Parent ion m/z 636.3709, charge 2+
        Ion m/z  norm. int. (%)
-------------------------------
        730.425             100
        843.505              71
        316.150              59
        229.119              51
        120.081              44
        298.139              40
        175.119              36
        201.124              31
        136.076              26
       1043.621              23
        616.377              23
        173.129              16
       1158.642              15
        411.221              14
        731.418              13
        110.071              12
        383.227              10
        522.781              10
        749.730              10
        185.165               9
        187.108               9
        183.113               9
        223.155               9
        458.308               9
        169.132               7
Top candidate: IDSLINSAGILR
Assignment confidence: near certain, 99%
Next best: -
Theoretical neutral mass: 1270.7245 Da
Precursor error: +2.2 ppm
Cleavages seen: 8 of 11
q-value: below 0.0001
From protein: DeHydrogenases, Short chain (CELE_Y47G6A.21, Q9BL81)
Location: 83-94
Measured neutral mass: 1270.727 Da
Residues whose order the peaks leave open: S7-A8, G9-L11
Fragment matches: 175.119 -> y1, 201.124 -> a2, 229.119 -> b2, 298.139 -> b3-H2O, 316.150 -> b3, 411.221 -> b4-H2O, 458.308 -> y4, 616.377 -> y6, 730.425 -> y7, 843.505 -> y8, 1043.621 -> y10, 1158.642 -> y11

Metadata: The sample analysed here came from Caenorhabditis elegans. Recorded for this sample: material: whole animals, neuronal proteins labelled by TurboID; genotype: pan-neuronal pkc-1(A160E) gain of function; pan-neuronal TurboID; time: young adult; extract: streptavidin-enriched proteins, total peptides. Proteolysis: trypsin. Spectra from Q Exactive HF, fragmentation method HCD.